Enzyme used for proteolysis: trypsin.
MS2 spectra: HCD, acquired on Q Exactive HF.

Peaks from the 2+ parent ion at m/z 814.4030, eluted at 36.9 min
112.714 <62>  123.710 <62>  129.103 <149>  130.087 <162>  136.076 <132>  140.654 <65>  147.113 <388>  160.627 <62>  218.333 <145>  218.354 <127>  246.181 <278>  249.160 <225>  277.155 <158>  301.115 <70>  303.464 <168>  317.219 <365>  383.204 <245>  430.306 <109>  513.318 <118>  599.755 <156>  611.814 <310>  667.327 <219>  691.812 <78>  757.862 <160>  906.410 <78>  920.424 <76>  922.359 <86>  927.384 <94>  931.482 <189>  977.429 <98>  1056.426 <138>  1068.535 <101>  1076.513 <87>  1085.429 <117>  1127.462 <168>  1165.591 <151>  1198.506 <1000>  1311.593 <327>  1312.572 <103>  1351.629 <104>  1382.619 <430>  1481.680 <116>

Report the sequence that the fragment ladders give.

The precursor m/z of 814.4030 at charge 2+ translates to a neutral mass of 1626.791 Da.

For the y series, read from the C-terminus and start from water plus a proton (19.018):
y1 147.113: +128.095 = K
y2 246.181: +99.068 = V
y3 317.219: +71.038 = A
y4 430.306: +113.087 = L/I
y 931.482: +501.176 = a gap (residues unknown)
y 1068.535: +137.053 = H
y 1165.591: +97.056 = P
MH+ - last y ion: 462.21 = a gap (residues unknown)

b ions, from the N-terminus, starting at a proton (1.007):
b2 277.155: +276.148 = a gap consistent with L/I + Y
b 927.384: +650.229 = a gap (residues unknown)
b 1056.426: +129.042 = E
b 1127.462: +71.036 = A
b 1198.506: +71.044 = A
b 1311.593: +113.087 = L/I
b 1382.619: +71.026 = A
b 1481.680: +99.061 = V
The last b ion falls 128.11 short of MH+ minus water, which corresponds to K

Given the precursor mass, the b ion at 277.155 and the y ion at 1165.591 break bonds that are 186.06 apart: a gap consistent with W, or A + D, or E + G
Given the precursor mass, the b ion at 927.384 and the y ion at 931.482 break bonds that are 230.06 apart: possibly D + D

What the steps support is [276.148 Da][186.06 Da]PH[230.06 Da]EAALAVK; they leave the rest open. Leu and Ile weigh the same, so both are written L.

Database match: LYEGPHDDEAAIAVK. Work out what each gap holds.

276.148: LY, 276.147 by calculation
186.06: EG, 186.064 by calculation
230.06: DD, 230.054 by calculation
Peptide mass: 1626.789 Da (calculated).

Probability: 0.99
Matched peaks:
  1198.51 b11
  1382.62 b13
  147.11 y1
  317.22 y3
  1311.59 b12
  611.81 y12++
  246.18 y2
  249.16 a2
  667.33 y13-H2O++
  931.48 y9
  1127.46 b10
  130.09 y1-NH3
  757.86 y14++
  277.16 b2
  599.76 b11++
  1165.59 y11
  129.10 y1-H2O
  1056.43 b9
  136.08 Imm-Y
  1481.68 b14
  430.31 y4
  1351.63 y13
  1068.54 y10
  927.38 b8
  691.81 b13++